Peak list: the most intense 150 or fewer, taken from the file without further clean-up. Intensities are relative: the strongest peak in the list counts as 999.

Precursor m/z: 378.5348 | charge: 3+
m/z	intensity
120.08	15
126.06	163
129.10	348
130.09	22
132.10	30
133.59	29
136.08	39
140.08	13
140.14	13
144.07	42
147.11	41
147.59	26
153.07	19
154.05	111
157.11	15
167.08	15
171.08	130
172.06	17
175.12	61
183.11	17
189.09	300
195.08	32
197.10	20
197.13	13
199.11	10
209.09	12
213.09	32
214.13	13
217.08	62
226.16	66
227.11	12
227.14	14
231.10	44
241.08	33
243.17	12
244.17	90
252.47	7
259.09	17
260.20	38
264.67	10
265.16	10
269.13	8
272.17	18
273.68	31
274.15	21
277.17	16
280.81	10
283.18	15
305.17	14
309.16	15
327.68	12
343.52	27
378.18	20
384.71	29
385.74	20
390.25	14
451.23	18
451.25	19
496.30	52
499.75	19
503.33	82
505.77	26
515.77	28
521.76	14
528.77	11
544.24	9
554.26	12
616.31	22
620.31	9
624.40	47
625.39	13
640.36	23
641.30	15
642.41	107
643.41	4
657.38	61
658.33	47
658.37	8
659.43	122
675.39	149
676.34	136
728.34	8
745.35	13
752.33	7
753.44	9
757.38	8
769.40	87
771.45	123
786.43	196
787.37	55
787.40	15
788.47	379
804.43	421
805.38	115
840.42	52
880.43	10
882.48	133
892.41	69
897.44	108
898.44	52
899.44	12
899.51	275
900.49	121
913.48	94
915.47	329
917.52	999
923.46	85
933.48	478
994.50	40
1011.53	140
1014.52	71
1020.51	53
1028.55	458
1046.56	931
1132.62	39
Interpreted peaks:
m/z 132.10: y1 +I
m/z 260.20: y2 +K
m/z 503.33: y4 +SR
m/z 659.43: y5 +R
m/z 788.47: y6 +E
m/z 917.52: y7 +E
m/z 1046.56: y8 +E
m/z 217.08: b2 +SE
m/z 243.17: y2-NH3
m/z 642.41: y5-NH3
m/z 771.45: y6-NH3
m/z 385.74: y6-H2O++
m/z 899.51: y7-H2O
m/z 900.49: y7-NH3
m/z 1028.55: y8-H2O
m/z 189.09: a2
m/z 231.10: internal EE-CO
m/z 241.08: internal EE-H2O
m/z 259.09: internal EE
m/z 544.24: internal EEER
m/z 643.41: y5-NH3 M+1
Possible peptides:
1) SEEERSRKI	near certain
Chemical formula: C45H80N16O18
Calculated monoisotopic mass: 1132.5836 Da
Precursor mass error: -1.0 ppm
Source protein: Protein phosphatase 1 regulatory subunit 14A (PPP1R14A, Q96A00)
Residues whose order the peaks leave open: S6-R7

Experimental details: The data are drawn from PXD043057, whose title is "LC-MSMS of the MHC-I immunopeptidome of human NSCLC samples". This one is from Homo sapiens. Peptides analyzed as is, no protease digest. Analysis was carried out on orbitrap.